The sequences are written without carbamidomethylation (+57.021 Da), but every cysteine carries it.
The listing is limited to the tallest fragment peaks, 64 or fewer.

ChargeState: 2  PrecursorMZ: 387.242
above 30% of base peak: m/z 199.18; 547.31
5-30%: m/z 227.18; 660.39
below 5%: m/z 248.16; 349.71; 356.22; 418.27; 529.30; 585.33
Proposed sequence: LIEAVTK (secure, 98%)
Formula: C35H64N8O11 | Calculated monoisotopic mass: 772.4695 Da | Bonds covered: 4 of 6 | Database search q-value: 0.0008 | Source protein: Large ribosomal subunit protein bL19 (rplS, P66082) | Position in protein: 6-12 | Taxon: Staphylococcus aureus | Observed mass: 772.469 Da | Order not shown by the fragments: A4-V5, T6-K7
Fragment ions: 199.18: a2, 227.18: b2, 248.16: y2, 356.22: b3, 418.27: y4, 529.30: y5-H2O, 547.31: y5, 660.39: y6

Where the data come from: Sample species: Staphylococcus aureus. Recorded for this sample: strain: USA300 JE2; material: cells; medium: tryptic soy agar with 100 mM MgCl2; time: 24 h growth; extract: streptavidin enrichment of probe-labelled proteins. Protein cleavage by trypsin. Run on LTQ Orbitrap, fragmented with CID.